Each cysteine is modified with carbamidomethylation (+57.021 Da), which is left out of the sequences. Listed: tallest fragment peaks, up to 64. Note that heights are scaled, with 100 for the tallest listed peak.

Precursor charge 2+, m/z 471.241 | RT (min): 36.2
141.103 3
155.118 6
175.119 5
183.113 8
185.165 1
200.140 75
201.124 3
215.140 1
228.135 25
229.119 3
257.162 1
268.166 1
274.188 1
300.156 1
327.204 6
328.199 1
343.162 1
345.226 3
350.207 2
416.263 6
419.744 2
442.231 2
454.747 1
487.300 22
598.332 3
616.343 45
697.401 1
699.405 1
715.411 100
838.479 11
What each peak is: y2-H2O 200.140; y2-NH3 201.124
Call: QGFVEYAK - low

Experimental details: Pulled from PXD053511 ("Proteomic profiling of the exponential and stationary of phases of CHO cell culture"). Sample organism: Cricetulus griseus. A non-antibody-producing CHO-K1GS cell line was grown in shake flasks to compare the proteome of exponential and stationary growth phases. Cells were harvested at 96 h (exponential, n = 4 flasks) and at 168 h (stationary, n = 4 flasks) after seeding. Experimental condition: strain: CHO-K1GS (non-antibody producing); material: cell pellet; medium: CD FortiCHO with 4 mM L-glutamine; treatment: cycloheximide before harvest; dose: 100 µg/ml for 5 min; time: 96 h (exponential phase). Protein cleavage by trypsin. MS/MS on Orbitrap Eclipse, fragmentation by HCD.